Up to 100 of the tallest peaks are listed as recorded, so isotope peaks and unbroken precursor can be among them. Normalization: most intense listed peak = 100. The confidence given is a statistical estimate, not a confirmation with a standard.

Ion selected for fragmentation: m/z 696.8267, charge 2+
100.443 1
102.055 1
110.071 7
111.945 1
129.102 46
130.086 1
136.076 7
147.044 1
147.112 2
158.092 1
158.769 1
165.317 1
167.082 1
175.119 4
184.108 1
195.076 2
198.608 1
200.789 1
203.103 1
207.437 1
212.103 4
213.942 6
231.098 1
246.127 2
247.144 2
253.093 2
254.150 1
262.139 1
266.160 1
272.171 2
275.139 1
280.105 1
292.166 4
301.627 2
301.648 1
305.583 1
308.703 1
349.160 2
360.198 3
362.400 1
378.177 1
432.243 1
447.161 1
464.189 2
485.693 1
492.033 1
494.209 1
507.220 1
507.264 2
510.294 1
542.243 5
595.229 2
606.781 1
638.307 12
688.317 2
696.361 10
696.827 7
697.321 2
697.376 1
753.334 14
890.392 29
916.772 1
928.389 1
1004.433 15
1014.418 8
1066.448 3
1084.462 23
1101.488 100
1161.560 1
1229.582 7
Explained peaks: 110.071 [H immonium] | 136.076 [Y immonium] | 158.092 [y1-NH3] | 175.119 [y1] | 184.108 [PN-CO internal] | 212.103 [PN internal] | 253.093 [HD internal] | 275.139 [b2-NH3] | 292.166 [b2] | 349.160 [PNH internal] | 360.198 [y3] | 378.177 [b6 2+] | 464.189 [PNHD internal] | 494.209 [y8-NH3 2+] | 507.264 [y4] | 542.243 [y9-H2O 2+] | 595.229 [PNHDM internal] | 606.781 [y10-NH3 2+] | 638.307 [y5] | 688.317 [precursor-NH3 2+] | 696.827 [precursor 2+] | 753.334 [y6] | 890.392 [y7] | 1004.433 [y8] | 1084.462 [y9-NH3] | 1101.488 [y9] | 1229.582 [y10]
Match: YKPNHDMFGQR
Certainty: 99%
Also possible: none in contention
PTMs: none | Formula: C61H89N19O17S | Theoretical neutral mass: 1391.6405 Da | Backbone bonds with an ion: 9 of 10 | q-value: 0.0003 | Organism: Xenopus laevis

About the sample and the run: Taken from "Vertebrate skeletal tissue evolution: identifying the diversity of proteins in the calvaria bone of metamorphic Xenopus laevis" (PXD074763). Material from Xenopus laevis was analysed. Recorded for this sample: material: calvaria bone (frontoparietal); time: stage NF60 (metamorphic tadpole). Digestion: trypsin. MS instrument: Q Exactive HF-X. Fragment m/z values are singly charged equivalents where a charge could be assigned, and as recorded otherwise.